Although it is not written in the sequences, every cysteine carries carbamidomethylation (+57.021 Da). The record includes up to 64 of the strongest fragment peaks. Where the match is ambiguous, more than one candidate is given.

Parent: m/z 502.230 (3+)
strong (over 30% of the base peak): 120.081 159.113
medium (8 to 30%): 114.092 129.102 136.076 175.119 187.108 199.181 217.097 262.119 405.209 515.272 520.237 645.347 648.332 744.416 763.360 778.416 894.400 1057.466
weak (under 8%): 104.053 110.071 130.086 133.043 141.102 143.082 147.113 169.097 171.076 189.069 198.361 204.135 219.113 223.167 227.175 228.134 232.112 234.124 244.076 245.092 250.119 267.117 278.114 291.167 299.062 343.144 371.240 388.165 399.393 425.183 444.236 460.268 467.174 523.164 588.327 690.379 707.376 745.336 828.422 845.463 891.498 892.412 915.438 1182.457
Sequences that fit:
#1 SVFNYMDKDNSGK (confidence 0.99)
Modified residues: none; Molecular formula: C64H97N17O23S; Calculated monoisotopic mass: 1503.6664 Da; Intensity explained: 60%; Backbone bonds with an ion: 10 of 12; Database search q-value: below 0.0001; From protein: Putative calmodulin; Similar to 16 kDa calcium-binding protein (G4VR57); Location: 79-91; Protein's organism: Schistosoma mansoni; Stretches of unproven order: S1-V2, F3-N4
Fragment ions:
mz,ion
104.053,M immonium
120.081,F immonium
129.102,y1-H2O
130.086,y1-NH3
136.076,Y immonium
147.113,y1
159.113,a2
169.097,b2-H2O
187.108,b2
204.135,y2
234.124,int FN-CO
250.119,int NY-CO
262.119,int FN
278.114,int NY
291.167,y3
405.209,y4
425.183,int FNY
520.237,y5
648.332,y6
763.360,y7
894.400,y8
1057.466,y9

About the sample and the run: The sample was prepared from Schistosoma mansoni. Peptides were produced with trypsin as the protease.